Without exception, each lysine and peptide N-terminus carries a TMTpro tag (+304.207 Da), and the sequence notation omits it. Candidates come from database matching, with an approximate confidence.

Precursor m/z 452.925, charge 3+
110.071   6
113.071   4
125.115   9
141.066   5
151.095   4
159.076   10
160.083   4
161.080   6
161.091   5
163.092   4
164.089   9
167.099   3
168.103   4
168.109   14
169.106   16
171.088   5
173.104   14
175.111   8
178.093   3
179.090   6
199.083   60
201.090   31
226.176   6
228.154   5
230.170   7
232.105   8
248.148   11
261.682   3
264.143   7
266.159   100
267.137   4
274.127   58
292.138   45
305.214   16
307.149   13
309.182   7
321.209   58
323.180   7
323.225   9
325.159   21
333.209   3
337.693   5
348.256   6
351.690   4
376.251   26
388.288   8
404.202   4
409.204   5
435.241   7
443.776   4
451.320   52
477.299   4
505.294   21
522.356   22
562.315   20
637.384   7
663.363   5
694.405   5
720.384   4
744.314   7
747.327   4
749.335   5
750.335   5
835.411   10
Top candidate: AEGTGDAK
Match probability: 99%
Theoretical neutral mass: 1355.7542 Da
Share of listed intensity explained: 23%
Bond coverage: 7 of 7
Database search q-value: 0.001
Measured neutral mass: 1355.753 Da
Order taken from the database: none
Peaks accounted for:
451.320 y1
522.356 y2
261.682 y2(2+)
637.384 y3
694.405 y4
376.251 b1
505.294 b2
562.315 b3
663.363 b4
720.384 b5
835.411 b6
348.256 a1
477.299 a2
305.214 cleaved tag

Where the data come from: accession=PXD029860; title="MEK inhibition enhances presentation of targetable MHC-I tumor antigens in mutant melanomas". The sample was taken from Homo sapiens. The sample: strain: SK-MEL-2; material: melanoma cells. Protein digestion was performed with trypsin. The peptide ions were fragmented by HCD; the mass spectrometer was Orbitrap Exploris 480.